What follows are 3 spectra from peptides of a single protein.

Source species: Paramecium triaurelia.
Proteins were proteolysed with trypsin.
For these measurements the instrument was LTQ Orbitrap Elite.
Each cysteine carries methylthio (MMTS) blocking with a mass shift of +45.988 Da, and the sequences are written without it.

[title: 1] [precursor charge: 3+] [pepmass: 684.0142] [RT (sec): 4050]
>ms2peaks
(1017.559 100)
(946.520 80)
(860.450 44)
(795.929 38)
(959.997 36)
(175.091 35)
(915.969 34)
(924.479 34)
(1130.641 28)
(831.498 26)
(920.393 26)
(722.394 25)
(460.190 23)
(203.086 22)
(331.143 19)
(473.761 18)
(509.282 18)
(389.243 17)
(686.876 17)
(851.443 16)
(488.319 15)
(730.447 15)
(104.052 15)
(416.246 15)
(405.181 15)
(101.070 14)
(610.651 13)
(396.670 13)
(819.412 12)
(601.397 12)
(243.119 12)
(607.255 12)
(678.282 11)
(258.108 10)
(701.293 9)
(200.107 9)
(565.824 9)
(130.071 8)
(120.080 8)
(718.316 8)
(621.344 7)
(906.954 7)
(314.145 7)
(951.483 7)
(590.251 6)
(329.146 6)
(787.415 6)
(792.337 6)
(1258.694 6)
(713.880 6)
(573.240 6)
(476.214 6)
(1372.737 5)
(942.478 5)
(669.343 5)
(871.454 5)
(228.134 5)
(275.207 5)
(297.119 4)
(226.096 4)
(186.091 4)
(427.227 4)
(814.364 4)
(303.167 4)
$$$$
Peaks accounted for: y2 +KK at 275.207, y4 +VN at 488.319, y6 +EI at 730.447, y7 +T at 831.498, y7²⁺ at 416.246, y8 +N(+0.98) at 946.520, y8²⁺ at 473.761, y9 +A at 1017.559, y9²⁺ at 509.282, y10 +L at 1130.641, y10²⁺ at 565.824, y11 +Q at 1258.694, y12 +N at 1372.737, y12²⁺ at 686.876, y13²⁺ +A at 722.394, y14²⁺ +F at 795.929, y15²⁺ +E at 860.450, y16²⁺ +Q at 924.479, y17²⁺ +A at 959.997, b2 +MA at 203.086, b3 +Q at 331.143, b4 +E at 460.190, b5 +F at 607.255, b7 +AN at 792.337, b8 +Q at 920.393, y11-NH3²⁺ at 621.344, y13-NH3²⁺ at 713.880, y14-NH3²⁺ at 787.415, y15-H2O²⁺ at 851.443, y16-NH3²⁺ at 915.969, y17-NH3²⁺ at 951.483, a2 at 175.091, int QE at 258.108, int ANQ at 314.145, int AQE at 329.146, int ANQL at 427.227, int AQEF at 476.214, immonium Q at 101.070, immonium M at 104.052, immonium F at 120.080
Candidate: MAQEFANQLAN(+0.98)TEIVNKK, probability 99%

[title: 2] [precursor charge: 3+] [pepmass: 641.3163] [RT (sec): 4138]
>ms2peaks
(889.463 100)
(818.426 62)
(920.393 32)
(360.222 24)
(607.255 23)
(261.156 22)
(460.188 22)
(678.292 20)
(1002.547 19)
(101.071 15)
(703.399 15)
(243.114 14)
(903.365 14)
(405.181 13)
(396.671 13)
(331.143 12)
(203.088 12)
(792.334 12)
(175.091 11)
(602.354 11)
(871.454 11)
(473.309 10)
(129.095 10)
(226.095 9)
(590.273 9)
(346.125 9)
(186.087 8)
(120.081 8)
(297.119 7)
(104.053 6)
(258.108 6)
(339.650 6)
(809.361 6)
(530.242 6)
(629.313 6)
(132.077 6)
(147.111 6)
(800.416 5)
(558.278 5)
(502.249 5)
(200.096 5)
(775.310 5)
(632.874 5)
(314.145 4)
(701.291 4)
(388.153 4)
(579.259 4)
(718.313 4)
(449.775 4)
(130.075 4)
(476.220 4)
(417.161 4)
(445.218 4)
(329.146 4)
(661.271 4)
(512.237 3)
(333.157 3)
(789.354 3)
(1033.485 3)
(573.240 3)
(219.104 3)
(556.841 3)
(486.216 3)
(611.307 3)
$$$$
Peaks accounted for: y1 +K at 147.111, y2 +N at 261.156, y3 +V at 360.222, y4 +I at 473.309, y5 +E at 602.354, y6 +T at 703.399, y7 +N(+0.98) at 818.426, y8 +A at 889.463, y9 +L at 1002.547, b3 +MAQ at 331.143, b4 +E at 460.188, b5 +F at 607.255, b6 +A at 678.292, b7 +N at 792.334, b8 +Q at 920.393, b9 +L at 1033.485, y7-H2O at 800.416, y8-H2O at 871.454, b6-NH3 at 661.271, b7-NH3 at 775.310, b8-NH3 at 903.365, a2 at 175.091, a5 at 579.259, int AN at 186.087, int QE at 258.108, int ANQ at 314.145, int AQE at 329.146, int FAN at 333.157, int N(+0.98)TE at 346.125, int AN(+0.98)TE at 417.161, immonium Q at 101.071, immonium M at 104.053, immonium F at 120.081
Candidate: MAQEFANQLAN(+0.98)TEIVNK, probability 99%

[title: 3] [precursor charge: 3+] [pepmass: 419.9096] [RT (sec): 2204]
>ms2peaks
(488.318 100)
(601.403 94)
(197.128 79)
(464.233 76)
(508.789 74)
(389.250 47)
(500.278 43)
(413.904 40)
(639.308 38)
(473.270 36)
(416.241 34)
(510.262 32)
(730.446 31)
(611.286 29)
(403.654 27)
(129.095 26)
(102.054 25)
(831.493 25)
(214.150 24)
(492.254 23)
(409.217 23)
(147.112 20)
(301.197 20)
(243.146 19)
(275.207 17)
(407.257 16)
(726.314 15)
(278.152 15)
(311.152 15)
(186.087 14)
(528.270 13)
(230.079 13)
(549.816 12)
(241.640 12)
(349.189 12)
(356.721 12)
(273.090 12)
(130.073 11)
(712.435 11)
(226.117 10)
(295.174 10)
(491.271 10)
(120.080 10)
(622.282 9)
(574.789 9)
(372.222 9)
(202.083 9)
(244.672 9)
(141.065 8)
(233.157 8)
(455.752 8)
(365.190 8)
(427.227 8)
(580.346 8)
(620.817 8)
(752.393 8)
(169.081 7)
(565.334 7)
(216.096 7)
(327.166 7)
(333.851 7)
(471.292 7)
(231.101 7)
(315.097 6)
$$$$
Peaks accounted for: y1 +K at 147.112, y2 +K at 275.207, y3 +N at 389.250, y4 +V at 488.318, y5 +I at 601.403, y6 +E at 730.446, y7 +T at 831.493, y8²⁺ +N at 473.270, y9²⁺ +A at 508.789, y10²⁺ +L at 565.334, b4 at 427.227, y3-NH3 at 372.222, y4-NH3 at 471.292, y6-H2O at 712.435, y6-H2O²⁺ at 356.721, y9-NH3²⁺ at 500.278, b3-H2O at 295.174, b4-H2O at 409.217, b5-H2O at 510.262, b6-H2O at 639.308, b7-H2O at 752.393, p-H2O³⁺ at 413.904, int AN at 186.087, int NT at 216.096, int NK at 243.146, immonium E at 102.054
Candidate: QLANTEIVNKK, probability 99%

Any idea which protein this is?
Uncharacterized protein (PSON_ATCC_30995.1.T0880154, A0A8S1PVU4, Paramecium sonneborni).

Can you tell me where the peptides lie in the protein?
MAQEFANQLANTEIVNK (308-324), MAQEFANQLANTEIVNKK (308-325), QLANTEIVNKK (315-325).

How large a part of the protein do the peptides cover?
18 of 774 residues (2%).